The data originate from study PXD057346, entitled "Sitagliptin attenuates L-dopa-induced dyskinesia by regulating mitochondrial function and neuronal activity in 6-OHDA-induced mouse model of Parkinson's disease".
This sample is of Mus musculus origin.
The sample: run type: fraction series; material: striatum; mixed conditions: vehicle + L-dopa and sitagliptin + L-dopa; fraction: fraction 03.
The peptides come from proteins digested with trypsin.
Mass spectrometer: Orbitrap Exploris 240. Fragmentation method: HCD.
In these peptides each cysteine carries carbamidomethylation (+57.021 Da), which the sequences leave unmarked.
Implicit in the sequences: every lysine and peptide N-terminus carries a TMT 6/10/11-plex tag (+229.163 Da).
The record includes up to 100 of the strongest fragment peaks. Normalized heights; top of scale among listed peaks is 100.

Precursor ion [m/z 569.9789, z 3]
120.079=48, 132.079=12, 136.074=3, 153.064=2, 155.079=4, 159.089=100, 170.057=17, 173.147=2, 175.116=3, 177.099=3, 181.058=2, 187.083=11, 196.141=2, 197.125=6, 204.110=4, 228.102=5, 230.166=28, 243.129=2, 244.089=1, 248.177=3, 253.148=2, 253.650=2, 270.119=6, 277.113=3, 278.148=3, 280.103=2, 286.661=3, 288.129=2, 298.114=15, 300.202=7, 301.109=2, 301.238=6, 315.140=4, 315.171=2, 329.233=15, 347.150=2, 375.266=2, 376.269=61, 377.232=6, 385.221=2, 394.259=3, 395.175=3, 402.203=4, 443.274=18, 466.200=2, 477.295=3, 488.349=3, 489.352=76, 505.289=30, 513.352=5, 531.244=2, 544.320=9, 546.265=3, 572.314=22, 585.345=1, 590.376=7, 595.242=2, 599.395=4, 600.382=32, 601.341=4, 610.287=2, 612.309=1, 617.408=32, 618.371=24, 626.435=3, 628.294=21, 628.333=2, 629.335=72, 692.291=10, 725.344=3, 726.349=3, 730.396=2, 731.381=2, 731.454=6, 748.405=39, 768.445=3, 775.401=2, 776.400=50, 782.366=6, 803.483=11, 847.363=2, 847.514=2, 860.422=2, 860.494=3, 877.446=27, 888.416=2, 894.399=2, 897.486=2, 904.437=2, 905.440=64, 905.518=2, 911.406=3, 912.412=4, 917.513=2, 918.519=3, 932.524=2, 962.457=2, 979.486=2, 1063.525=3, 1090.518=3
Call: VNEGFEWQLK (99%)
Modifications: only the fixed ones; Mass error: -14.6 ppm; Bond coverage: 9 of 9; Source protein: Dual specificity protein phosphatase 12 (Dusp12, Q9D0T2); Location: 153-162; Observed mass: 1706.915 Da
Identified fragments:
  120.079 imm F
  159.089 imm W
  230.166 intact tag
  244.089 internal-NE
  277.113 internal-FE
  301.109 internal-NEG
  301.238 a_1
  315.140 internal-WQ
  329.233 b_1
  376.269 y_1
  443.274 b_2
  489.352 y_2
  544.320 a_3
  572.314 b_3
  599.395 y_3-H2O
  600.382 y_3-NH3
  601.341 a_4
  612.309 b_4-NH3
  617.408 y_3
  629.335 b_4
  748.405 a_5
  776.400 b_5
  803.483 y_4
  877.446 a_6
  888.416 b_6-NH3
  905.440 b_6
  932.524 y_5
Likely co-fragmented peptide: FQILEGPPESM[Oxidation]GR, 3+, precursor 569.29. Ions: y_1 175.116, y_4 466.200, b_2 505.289, y_5 595.242, b_3 618.371, y_6 692.291, b_4 731.454, b_5 860.494, b_6 917.513